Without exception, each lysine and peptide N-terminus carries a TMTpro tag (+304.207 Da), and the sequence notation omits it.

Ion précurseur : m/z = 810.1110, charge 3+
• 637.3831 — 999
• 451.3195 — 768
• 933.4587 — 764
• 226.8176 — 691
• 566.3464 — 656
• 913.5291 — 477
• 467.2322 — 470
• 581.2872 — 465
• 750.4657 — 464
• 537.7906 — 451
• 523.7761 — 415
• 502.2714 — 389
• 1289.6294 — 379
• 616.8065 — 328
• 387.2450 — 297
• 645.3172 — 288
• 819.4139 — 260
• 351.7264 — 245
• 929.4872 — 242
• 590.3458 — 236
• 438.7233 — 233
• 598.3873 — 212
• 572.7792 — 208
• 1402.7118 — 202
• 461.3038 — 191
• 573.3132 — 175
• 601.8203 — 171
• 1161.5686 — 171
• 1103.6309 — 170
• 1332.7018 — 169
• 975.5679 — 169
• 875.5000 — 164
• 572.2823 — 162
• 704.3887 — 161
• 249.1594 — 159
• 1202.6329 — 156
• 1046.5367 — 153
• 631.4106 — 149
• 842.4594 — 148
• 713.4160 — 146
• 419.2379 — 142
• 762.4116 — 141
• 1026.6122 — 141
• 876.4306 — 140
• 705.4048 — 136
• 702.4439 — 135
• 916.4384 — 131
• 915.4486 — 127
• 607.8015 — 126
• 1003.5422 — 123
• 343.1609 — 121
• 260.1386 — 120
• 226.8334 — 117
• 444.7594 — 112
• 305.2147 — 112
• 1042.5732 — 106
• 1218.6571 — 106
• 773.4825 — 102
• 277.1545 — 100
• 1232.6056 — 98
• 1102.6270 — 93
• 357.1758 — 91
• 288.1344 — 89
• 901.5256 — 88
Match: GVENDGGLDAGLIYLADK - high
Elemental formula: C95[13C]14H176N22[15N]4O35 | Calculated monoisotopic mass: 2427.3143 Da | Intensity explained: 46% | Cleavages seen: 16 of 17 | Organism: Bdellovibrio bacteriovorus | Residues whose order the peaks leave open: G1-V2
Marked peaks: 451.32 [y1] | 566.35 [y2] | 637.38 [y3] | 750.47 [y4] | 913.53 [y5] | 1026.61 [y6] | 461.30 [b2] | 590.35 [b3] | 704.39 [b4] | 819.41 [b5] | 876.43 [b6] | 933.46 [b7] | 1046.54 [b8] | 1161.57 [b9] | 1232.61 [b10] | 1289.63 [b11] | 1402.71 [b12] | 915.45 [b7-H2O] | 916.44 [b7-NH3] | 249.16 [int IY-CO] | 277.15 [int IY] | 343.16 [int VEN] | 357.18 [int GLDA] | 305.21 [whole tag]

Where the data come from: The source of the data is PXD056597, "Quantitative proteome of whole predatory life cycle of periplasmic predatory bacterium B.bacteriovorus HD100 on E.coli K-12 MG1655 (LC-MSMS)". Species sampled: Bdellovibrio bacteriovorus HD100. Experimental condition: strain: HD100 and K-12 MG1655; material: cell pellet; genotype: wild type; medium: Ca/HEPES buffer. The proteins underwent trypsin digestion. Tandem mass spectra were obtained on Orbitrap Fusion Lumos.